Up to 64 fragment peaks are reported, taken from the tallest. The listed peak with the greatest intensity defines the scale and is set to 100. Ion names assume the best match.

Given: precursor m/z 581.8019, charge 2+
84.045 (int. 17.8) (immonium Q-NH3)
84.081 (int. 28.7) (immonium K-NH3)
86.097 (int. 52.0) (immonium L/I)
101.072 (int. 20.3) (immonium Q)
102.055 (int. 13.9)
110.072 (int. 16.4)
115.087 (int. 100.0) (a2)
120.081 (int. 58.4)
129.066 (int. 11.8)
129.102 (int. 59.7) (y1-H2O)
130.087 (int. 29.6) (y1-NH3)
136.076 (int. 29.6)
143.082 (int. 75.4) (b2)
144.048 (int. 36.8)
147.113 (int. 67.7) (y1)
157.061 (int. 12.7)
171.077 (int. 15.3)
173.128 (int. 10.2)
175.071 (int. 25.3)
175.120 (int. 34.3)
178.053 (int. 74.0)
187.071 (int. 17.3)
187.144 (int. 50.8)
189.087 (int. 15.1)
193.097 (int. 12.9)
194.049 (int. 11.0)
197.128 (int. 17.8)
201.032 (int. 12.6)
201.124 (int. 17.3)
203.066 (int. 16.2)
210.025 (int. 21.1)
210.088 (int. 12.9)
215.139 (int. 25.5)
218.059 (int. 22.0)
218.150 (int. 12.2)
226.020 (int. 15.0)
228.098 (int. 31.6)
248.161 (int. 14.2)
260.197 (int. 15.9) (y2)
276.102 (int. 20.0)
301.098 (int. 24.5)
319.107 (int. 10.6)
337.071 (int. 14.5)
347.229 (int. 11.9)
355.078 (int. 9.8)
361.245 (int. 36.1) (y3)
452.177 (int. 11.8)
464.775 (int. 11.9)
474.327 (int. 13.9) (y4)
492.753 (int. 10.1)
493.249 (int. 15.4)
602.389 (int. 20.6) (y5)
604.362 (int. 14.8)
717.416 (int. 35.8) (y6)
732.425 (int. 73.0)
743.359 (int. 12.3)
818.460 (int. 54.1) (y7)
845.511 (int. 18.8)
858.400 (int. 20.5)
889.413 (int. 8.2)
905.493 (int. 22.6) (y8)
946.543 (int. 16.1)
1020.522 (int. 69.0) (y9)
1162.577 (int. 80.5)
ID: AAN[Deamidated]STDQLTLK
Confidence: high
Mods: deamidation on N3; Molecular formula: C48H83N13O20; Monoisotopic mass: 1161.5877 Da; Explained intensity: 41%; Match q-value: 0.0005; Stretches of unproven order: none

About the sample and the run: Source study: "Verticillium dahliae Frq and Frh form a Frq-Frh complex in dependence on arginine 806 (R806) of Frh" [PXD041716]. organism=Verticillium dahliae JR2. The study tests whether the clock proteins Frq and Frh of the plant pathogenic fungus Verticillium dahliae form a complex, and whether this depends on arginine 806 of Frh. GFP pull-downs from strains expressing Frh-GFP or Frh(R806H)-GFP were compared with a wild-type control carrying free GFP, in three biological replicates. Proteolysis was carried out with trypsin. Recorded on Q Exactive HF. Fragment m/z values are singly charged equivalents where a charge could be assigned, and as recorded otherwise.